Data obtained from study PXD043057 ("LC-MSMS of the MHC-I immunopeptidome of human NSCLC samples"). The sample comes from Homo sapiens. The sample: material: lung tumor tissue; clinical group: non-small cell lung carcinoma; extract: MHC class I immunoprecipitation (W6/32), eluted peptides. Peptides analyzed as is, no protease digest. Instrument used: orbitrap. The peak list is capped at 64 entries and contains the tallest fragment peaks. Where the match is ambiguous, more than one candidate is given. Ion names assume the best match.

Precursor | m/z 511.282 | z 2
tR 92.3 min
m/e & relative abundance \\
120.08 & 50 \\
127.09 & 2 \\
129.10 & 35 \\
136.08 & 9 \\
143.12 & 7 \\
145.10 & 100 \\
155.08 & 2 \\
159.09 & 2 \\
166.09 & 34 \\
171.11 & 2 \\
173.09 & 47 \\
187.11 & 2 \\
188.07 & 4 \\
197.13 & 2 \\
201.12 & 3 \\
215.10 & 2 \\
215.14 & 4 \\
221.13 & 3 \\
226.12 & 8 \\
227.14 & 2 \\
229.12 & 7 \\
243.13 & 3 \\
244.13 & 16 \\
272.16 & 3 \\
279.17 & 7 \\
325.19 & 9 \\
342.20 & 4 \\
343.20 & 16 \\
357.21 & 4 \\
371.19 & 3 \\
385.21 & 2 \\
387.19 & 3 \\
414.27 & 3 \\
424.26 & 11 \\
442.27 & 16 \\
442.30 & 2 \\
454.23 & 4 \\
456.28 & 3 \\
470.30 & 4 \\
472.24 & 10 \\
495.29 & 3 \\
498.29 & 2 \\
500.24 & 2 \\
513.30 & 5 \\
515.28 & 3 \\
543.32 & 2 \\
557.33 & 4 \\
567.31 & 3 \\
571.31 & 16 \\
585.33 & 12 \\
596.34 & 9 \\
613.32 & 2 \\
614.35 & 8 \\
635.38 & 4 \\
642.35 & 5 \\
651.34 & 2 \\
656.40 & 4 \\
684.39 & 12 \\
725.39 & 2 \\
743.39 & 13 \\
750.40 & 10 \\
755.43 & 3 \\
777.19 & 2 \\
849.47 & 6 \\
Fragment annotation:
120.08	Imm-F
143.12	AV-28 internal
145.10	a2
155.08	b2-18
166.09	y1
171.11	AV internal
173.09	b2
187.11	VD-28 internal
201.12	VE-28 internal
215.10	VD internal
215.14	EL-28 internal
229.12	VE internal
243.13	EL internal
244.13	DK internal
272.16	b3
279.17	y2
342.20	VEL internal
343.20	VDK internal
357.21	KVE internal
387.19	b4
442.27	VDKV internal
470.30	KVEL internal
472.24	DKVE internal
515.28	b5
596.34	b6-18
614.35	b6
635.38	y5
725.39	b7-18
743.39	b7
750.40	y6
849.47	y7
First choice: TAVDKVELF, probability 99%
Formula: C47H76N10O15 | Theoretical neutral mass: 1020.5492 Da | Protein match: Enhancer of filamentation 1 (NEDD9, Q14511) | Residues: 450-458